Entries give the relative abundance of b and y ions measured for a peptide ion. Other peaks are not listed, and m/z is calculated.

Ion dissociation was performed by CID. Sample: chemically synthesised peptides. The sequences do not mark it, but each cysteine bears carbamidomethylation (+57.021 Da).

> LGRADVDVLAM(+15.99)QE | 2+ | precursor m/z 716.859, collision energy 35
[
939.526 / 999 (b9)
826.442 / 799 (b8)
1010.563 / 739 (b10)
607.276 / 509 (y5)
1157.598 / 420 (b11)
643.332 / 320 (b12++)
423.154 / 300 (y3)
494.192 / 300 (y4)
612.346 / 230 (b6)
276.119 / 210 (y2)
727.373 / 200 (b7)
579.303 / 130 (b11++)
821.371 / 110 (y7)
513.278 / 90 (b5)
505.785 / 70 (b10++)
706.344 / 70 (y6)
920.439 / 40 (y8)
327.214 / 30 (b3)
660.317 / 30 (y12++)
470.267 / 20 (b9++)
631.806 / 20 (y11++)
1106.503 / 20 (y10)
398.251 / 10 (b4)
413.725 / 10 (b8++)
1035.466 / 10 (y9)
]

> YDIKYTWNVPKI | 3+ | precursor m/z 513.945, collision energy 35
[
357.250 / 999 (y3)
631.369 / 929 (y10++)
570.361 / 879 (y5)
485.737 / 759 (b7++)
688.882 / 619 (y11++)
456.318 / 440 (y4)
279.098 / 430 (b2)
574.827 / 370 (y9++)
260.197 / 330 (y2)
542.759 / 260 (b8++)
592.293 / 220 (b9++)
784.388 / 170 (b6)
392.182 / 160 (b3)
378.724 / 110 (y6++)
970.467 / 80 (b7)
1084.510 / 70 (b8)
392.697 / 60 (b6++)
704.867 / 60 (b11++)
285.684 / 50 (y5++)
429.248 / 50 (y7++)
520.277 / 50 (b4)
756.440 / 50 (y6)
1020.551 / 50 (y8)
228.663 / 30 (y4++)
640.819 / 30 (b10++)
857.488 / 30 (y7)
1183.578 / 30 (b9)
683.340 / 20 (b5)
342.174 / 10 (b5++)
]

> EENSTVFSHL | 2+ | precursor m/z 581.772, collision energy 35
[
503.261 / 999 (y4)
602.330 / 230 (y5)
516.225 / 210 (b9++)
356.193 / 200 (y3)
703.377 / 140 (y6)
790.409 / 70 (y7)
904.452 / 70 (y8)
269.161 / 50 (y2)
561.215 / 40 (b5)
259.092 / 30 (b2)
452.730 / 30 (y8++)
460.167 / 30 (b4)
517.251 / 30 (y9++)
660.284 / 30 (b6)
373.135 / 20 (b3)
395.708 / 10 (y7++)
]

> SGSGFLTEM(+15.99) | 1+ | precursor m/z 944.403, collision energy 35
[
779.357 / 999 (b8)
509.228 / 396 (y4)
396.144 / 320 (y3)
549.267 / 320 (b6)
650.314 / 302 (b7)
800.349 / 264 (y7)
713.317 / 245 (y6)
656.296 / 151 (y5)
295.096 / 57 (y2)
436.183 / 57 (b5)
857.371 / 38 (y8)
]

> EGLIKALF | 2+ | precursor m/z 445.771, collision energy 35
[
478.302 / 999 (y4)
166.086 / 677 (y1)
725.456 / 198 (b7)
591.386 / 177 (y5)
279.170 / 125 (y2)
350.207 / 94 (y3)
363.231 / 83 (b7++)
300.155 / 73 (b3)
413.239 / 73 (b4)
352.739 / 52 (y6++)
612.372 / 52 (b6)
187.071 / 42 (b2)
704.471 / 42 (y6)
239.655 / 21 (y4++)
381.250 / 21 (y7++)
]

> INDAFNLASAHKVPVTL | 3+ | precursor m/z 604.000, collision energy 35
[
791.933 / 999 (y15++)
698.901 / 460 (y13++)
848.954 / 420 (y16++)
793.493 / 320 (y7)
734.420 / 230 (y14++)
625.367 / 120 (y12++)
839.949 / 80 (b16++)
228.134 / 50 (b2)
789.425 / 50 (b15++)
343.161 / 40 (b3)
397.250 / 40 (y7++)
429.271 / 40 (y4)
476.285 / 40 (y9++)
577.783 / 40 (b11++)
511.803 / 30 (y10++)
561.267 / 30 (b5)
568.345 / 30 (y11++)
691.365 / 30 (b13++)
233.150 / 20 (y2)
414.198 / 20 (b4)
528.339 / 20 (y5)
675.310 / 20 (b6)
656.434 / 10 (y6)
1154.559 / 10 (b11)
]

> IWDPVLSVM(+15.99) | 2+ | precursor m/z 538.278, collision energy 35
[
724.403 / 999 (b6)
352.154 / 649 (y3)
811.435 / 260 (b7)
910.503 / 240 (b8)
265.122 / 190 (y2)
465.238 / 180 (y4)
611.319 / 170 (b5)
166.053 / 160 (y1)
661.359 / 120 (y6)
415.198 / 80 (b3)
300.171 / 30 (b2)
776.386 / 30 (y7)
]

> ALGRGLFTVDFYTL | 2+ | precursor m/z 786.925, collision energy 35
[
915.541 / 999 (b9)
721.377 / 829 (b13++)
1177.636 / 569 (b11)
1340.700 / 539 (b12)
1030.568 / 460 (b10)
670.854 / 450 (b12++)
715.425 / 400 (b7)
568.357 / 260 (b6)
658.308 / 220 (y5)
816.473 / 200 (b8)
858.424 / 160 (y7)
1005.493 / 160 (y8)
589.322 / 140 (b11++)
396.213 / 130 (y3)
757.377 / 130 (y6)
694.864 / 120 (y12++)
543.281 / 100 (y4)
751.406 / 90 (y13++)
233.150 / 80 (y2)
515.788 / 50 (b10++)
398.251 / 40 (b4)
455.272 / 40 (b5)
1175.598 / 40 (y10)
458.274 / 30 (b9++)
1388.721 / 30 (y12)
666.353 / 20 (y11++)
358.216 / 10 (b7++)
1118.577 / 10 (y9)
]

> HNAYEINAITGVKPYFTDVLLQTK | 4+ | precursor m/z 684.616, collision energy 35
[
855.477 / 999 (y15++)
749.720 / 869 (b20+++)
712.025 / 769 (b19+++)
1018.000 / 659 (b18++)
602.387 / 559 (y5)
804.953 / 549 (y14++)
564.278 / 509 (b10++)
489.303 / 500 (y4)
457.212 / 480 (b8++)
787.414 / 410 (b21+++)
913.416 / 370 (b8)
513.754 / 290 (b9++)
640.660 / 170 (b17+++)
1067.534 / 170 (b19++)
912.019 / 150 (y16++)
662.861 / 140 (y11++)
632.028 / 130 (y17+++)
642.323 / 130 (b12++)
836.428 / 130 (b15++)
701.456 / 120 (y6)
816.483 / 120 (y7)
670.042 / 110 (y18+++)
776.443 / 110 (y13++)
909.962 / 110 (b16++)
615.252 / 100 (b5)
706.370 / 100 (b13++)
842.379 / 100 (b7)
376.219 / 90 (y3)
917.530 / 90 (y8)
614.335 / 70 (y10++)
728.336 / 70 (b6)
1026.500 / 70 (b9)
421.693 / 60 (b7++)
459.269 / 60 (y8++)
606.977 / 60 (b16+++)
960.486 / 60 (b17++)
570.654 / 40 (y15+++)
1124.076 / 40 (b20++)
1283.638 / 40 (b12)
243.608 / 30 (b4++)
364.672 / 30 (b6++)
408.745 / 30 (y7++)
471.249 / 30 (b13+++)
536.971 / 30 (y14+++)
608.349 / 30 (y16+++)
726.909 / 30 (y12++)
248.160 / 20 (y2)
351.231 / 20 (y6++)
486.210 / 20 (b4)
707.737 / 20 (y19+++)
828.784 / 20 (y22+++)
830.101 / 20 (b22+++)
866.799 / 20 (y23+++)
947.538 / 20 (y17++)
1004.559 / 20 (y18++)
1125.623 / 20 (y20++)
484.941 / 10 (y12+++)
517.964 / 10 (y13+++)
]

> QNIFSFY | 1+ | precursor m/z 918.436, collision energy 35
[
737.362 / 999 (b6)
590.293 / 260 (b5)
503.261 / 180 (b4)
356.193 / 140 (b3)
676.334 / 80 (y5)
329.150 / 70 (y2)
563.250 / 70 (y4)
416.182 / 30 (y3)
790.377 / 20 (y6)
]

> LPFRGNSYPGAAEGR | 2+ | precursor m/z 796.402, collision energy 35
[
1360.664 / 999 (b13)
657.331 / 839 (y7)
1078.491 / 729 (y11)
935.473 / 609 (b8)
907.427 / 470 (y9)
617.800 / 420 (y12++)
514.314 / 250 (b4)
232.140 / 210 (y2)
1417.686 / 210 (b14)
691.334 / 180 (y13++)
1160.585 / 160 (b11)
685.378 / 140 (b6)
820.395 / 140 (y8)
1021.470 / 140 (y10)
1231.622 / 130 (b12)
739.860 / 100 (y14++)
772.410 / 90 (b7)
1089.548 / 90 (b10)
560.279 / 80 (y6)
503.257 / 60 (y5)
616.315 / 60 (b12++)
386.709 / 50 (b7++)
539.749 / 50 (y11++)
1032.526 / 50 (b9)
432.220 / 40 (y4)
516.767 / 40 (b9++)
709.347 / 40 (b14++)
358.213 / 30 (b3)
361.183 / 30 (y3)
468.240 / 30 (b8++)
545.277 / 30 (b10++)
571.335 / 30 (b5)
680.836 / 30 (b13++)
454.217 / 20 (y9++)
511.239 / 20 (y10++)
580.796 / 20 (b11++)
]

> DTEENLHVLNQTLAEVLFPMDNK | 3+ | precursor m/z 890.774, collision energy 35
[
960.489 / 999 (b17++)
751.344 / 639 (y6)
1034.023 / 569 (b18++)
604.276 / 310 (y5)
903.947 / 310 (b16++)
864.428 / 200 (y7)
854.413 / 180 (b15++)
789.892 / 90 (b14++)
753.387 / 70 (y13++)
754.373 / 70 (b13++)
963.497 / 60 (y8)
1163.577 / 60 (y10)
1205.583 / 60 (b21++)
1092.539 / 50 (y9)
866.951 / 40 (y15++)
938.421 / 40 (b8)
1051.505 / 30 (b9)
1262.605 / 30 (b22++)
689.358 / 20 (y12++)
702.294 / 20 (b6)
985.014 / 20 (y17++)
1148.070 / 20 (b20++)
1165.548 / 20 (b10)
376.183 / 10 (y3)
697.831 / 10 (b12++)
839.353 / 10 (b7)
1082.550 / 10 (b19++)
]

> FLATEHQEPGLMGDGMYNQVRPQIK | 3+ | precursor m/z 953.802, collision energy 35
[
1149.560 / 999 (y20++)
667.356 / 759 (y11++)
1188.049 / 609 (b21++)
1081.030 / 380 (y19++)
1300.123 / 380 (y23++)
641.409 / 320 (y5)
1333.704 / 310 (y11)
1145.643 / 300 (y9)
827.405 / 280 (b7)
1017.001 / 280 (y18++)
1526.694 / 280 (b14)
982.579 / 270 (y8)
485.308 / 260 (y4)
1264.605 / 230 (y22++)
740.478 / 210 (y6)
753.380 / 210 (y13++)
699.346 / 200 (b6)
818.900 / 190 (y14++)
1223.605 / 180 (b11)
1357.147 / 160 (b24++)
792.362 / 150 (b15++)
868.536 / 150 (y7)
1505.753 / 130 (y13)
875.442 / 120 (y15++)
1354.646 / 120 (b12)
939.413 / 110 (b17++)
1356.665 / 110 (y24++)
1214.081 / 100 (y21++)
573.325 / 90 (y9++)
1110.521 / 80 (b10)
612.306 / 70 (b11++)
956.447 / 70 (b8)
857.882 / 60 (b16++)
1060.464 / 60 (b19++)
1236.575 / 60 (b22++)
1276.683 / 60 (y10)
527.254 / 50 (b9++)
903.953 / 50 (y16++)
1053.500 / 50 (b9)
1448.731 / 50 (y12)
562.287 / 40 (b5)
638.845 / 40 (y10++)
724.869 / 40 (y12++)
332.197 / 30 (b3)
370.742 / 30 (y6++)
434.772 / 30 (y7++)
491.793 / 30 (y8++)
677.827 / 30 (b12++)
706.337 / 30 (b13++)
996.435 / 30 (b18++)
1109.998 / 30 (b20++)
1411.667 / 30 (b13)
1636.793 / 30 (y14)
1714.756 / 30 (b16)
1903.952 / 30 (y17)
388.255 / 20 (y3)
414.206 / 20 (b7++)
433.245 / 20 (b4)
555.764 / 20 (b10++)
763.851 / 20 (b14++)
1583.716 / 20 (b15)
350.177 / 10 (b6++)
]